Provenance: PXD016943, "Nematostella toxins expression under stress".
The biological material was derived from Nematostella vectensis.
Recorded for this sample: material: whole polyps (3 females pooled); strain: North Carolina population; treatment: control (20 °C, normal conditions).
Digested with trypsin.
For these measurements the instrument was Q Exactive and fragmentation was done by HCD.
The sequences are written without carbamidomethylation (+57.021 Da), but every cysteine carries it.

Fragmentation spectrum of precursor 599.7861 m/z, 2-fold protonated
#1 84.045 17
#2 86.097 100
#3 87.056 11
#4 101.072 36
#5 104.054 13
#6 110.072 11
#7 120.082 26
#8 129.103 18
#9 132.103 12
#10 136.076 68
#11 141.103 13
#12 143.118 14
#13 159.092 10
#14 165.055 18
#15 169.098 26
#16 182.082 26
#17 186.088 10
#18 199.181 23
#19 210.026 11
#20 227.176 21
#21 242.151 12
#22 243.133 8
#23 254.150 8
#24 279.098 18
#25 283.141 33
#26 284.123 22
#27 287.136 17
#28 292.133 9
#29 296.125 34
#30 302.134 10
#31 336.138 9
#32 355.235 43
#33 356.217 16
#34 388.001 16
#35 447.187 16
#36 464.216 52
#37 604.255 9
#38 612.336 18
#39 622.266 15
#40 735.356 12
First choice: TGQFGMIPANY, probability 0.99
Modified residues: none | Molecular formula: C54H79N13O16S | Calculated mass: 1197.5488 Da | Error: +7.3 ppm | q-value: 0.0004 | Precursor neutral mass: 1197.558 Da
Ions assigned:
ion	m/z
immonium Q-NH3	84.045
immonium L/I	86.097
immonium N	87.056
immonium Q	101.072
immonium M	104.054
immonium F	120.082
immonium Y	136.076
PA-CO internal	141.103
PA internal	169.098
y1	182.082
GQ internal	186.088
y2-NH3	279.098
PAN internal	283.141
b3	287.136
y2	296.125
FGM internal	336.138
y4-NH3	447.187
y4	464.216
b6-H2O	604.255
b6	622.266
b7	735.356